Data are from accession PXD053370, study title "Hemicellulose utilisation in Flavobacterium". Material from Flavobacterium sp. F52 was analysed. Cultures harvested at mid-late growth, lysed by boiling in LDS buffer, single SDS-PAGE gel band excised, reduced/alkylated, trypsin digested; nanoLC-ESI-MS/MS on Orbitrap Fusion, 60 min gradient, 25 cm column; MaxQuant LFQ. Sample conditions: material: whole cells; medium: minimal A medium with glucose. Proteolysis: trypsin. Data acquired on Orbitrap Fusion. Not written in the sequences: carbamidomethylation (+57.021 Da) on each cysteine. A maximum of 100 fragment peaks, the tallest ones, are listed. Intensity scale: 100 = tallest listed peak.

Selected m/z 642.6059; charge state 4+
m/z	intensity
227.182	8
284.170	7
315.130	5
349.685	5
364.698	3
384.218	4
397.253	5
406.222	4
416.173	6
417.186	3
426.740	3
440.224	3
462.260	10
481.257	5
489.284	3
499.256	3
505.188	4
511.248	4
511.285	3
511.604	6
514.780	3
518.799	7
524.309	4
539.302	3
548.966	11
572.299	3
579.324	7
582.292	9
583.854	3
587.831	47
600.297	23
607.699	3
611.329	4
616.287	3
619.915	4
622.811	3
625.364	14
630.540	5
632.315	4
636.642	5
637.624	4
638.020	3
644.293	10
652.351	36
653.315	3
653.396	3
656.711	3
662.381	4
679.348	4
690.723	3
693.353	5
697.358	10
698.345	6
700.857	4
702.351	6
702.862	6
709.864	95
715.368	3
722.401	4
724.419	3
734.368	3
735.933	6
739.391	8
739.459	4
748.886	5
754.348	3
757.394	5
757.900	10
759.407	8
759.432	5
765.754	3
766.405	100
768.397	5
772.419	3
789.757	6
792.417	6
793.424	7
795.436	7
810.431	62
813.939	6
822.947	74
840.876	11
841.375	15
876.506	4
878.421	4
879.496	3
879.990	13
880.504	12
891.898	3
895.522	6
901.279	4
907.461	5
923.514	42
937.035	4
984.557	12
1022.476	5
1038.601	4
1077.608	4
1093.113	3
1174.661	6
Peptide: ALAQDTPLIILDEPTTHLDLLHK
Chance of being right: 0.99
Modified residues: none
Error: -2.4 ppm
Matched intensity: 65%
Cleavages seen: 14 of 22
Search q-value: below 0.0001
Neutral mass: 2566.394 Da
Fragment ions:
- 284.17: y2+
- 397.25: y3+
- 625.36: y5+
- 1077.61: y9+
- 539.30: y9++
- 1174.66: y10+
- 587.83: y10++
- 652.35: y11++
- 709.86: y12++
- 766.41: y13++
- 822.95: y14++
- 548.97: y14+++
- 879.50: y15++
- 984.56: y17++
- 656.71: y17+++
- 384.22: b4+
- 499.26: b5+
- 600.30: b6+
- 697.36: b7+
- 810.43: b8+
- 923.51: b9+
- 579.32: y10-NH3++
- 700.86: y12-H2O++
- 757.39: y13-H2O++
- 757.90: y13-NH3++
- 813.94: y14-H2O++
- 582.29: b6-H2O+
- 679.35: b7-H2O+
- 792.42: b8-H2O+
- 572.30: a6+
- 895.52: a9+
- 315.13: int AQD
- 416.17: int AQDT